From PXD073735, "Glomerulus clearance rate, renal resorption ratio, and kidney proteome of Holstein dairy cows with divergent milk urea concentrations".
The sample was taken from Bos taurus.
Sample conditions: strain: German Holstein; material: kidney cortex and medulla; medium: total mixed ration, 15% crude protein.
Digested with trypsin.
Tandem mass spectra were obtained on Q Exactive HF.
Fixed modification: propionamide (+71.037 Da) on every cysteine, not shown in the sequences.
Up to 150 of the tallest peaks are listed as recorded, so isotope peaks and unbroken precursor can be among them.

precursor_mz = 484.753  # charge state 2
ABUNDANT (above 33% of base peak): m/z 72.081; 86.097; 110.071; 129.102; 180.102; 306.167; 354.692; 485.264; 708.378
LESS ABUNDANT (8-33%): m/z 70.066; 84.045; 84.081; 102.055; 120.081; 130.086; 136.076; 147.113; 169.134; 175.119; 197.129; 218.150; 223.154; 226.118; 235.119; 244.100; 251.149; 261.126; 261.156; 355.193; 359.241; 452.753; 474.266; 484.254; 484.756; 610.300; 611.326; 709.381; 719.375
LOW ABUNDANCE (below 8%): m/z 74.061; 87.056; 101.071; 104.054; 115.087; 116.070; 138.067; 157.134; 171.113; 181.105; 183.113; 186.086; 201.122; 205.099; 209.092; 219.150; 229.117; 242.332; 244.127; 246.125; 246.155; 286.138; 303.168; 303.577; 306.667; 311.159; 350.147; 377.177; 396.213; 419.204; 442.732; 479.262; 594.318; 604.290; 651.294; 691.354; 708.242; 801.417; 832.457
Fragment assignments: 175.119 y1, 246.155 y2, 359.241 y3, 474.266 y4, 611.326 y5, 306.167 y5(2+), 708.378 y6, 354.692 y6(2+), 261.126 b2, 691.354 y6-NH3, 419.204 y7-H2O(2+), 197.129 b2-CH4SO, 452.753 parent-CH4SO(2+), 201.122 int DL-CO, 229.117 int DL, 235.119 int PH, 350.147 int PHD, 70.066 immonium P, 86.097 immonium L/I, 104.054 immonium M, 110.071 immonium H, 306.667 y5(2+) isotope, 355.193 y6(2+) isotope, 709.381 y6 isotope
Ranking:
  LM[Oxidation]PHDLAR [0.99]
Formula: C41H69N13O12S
Theoretical neutral mass: 967.4909 Da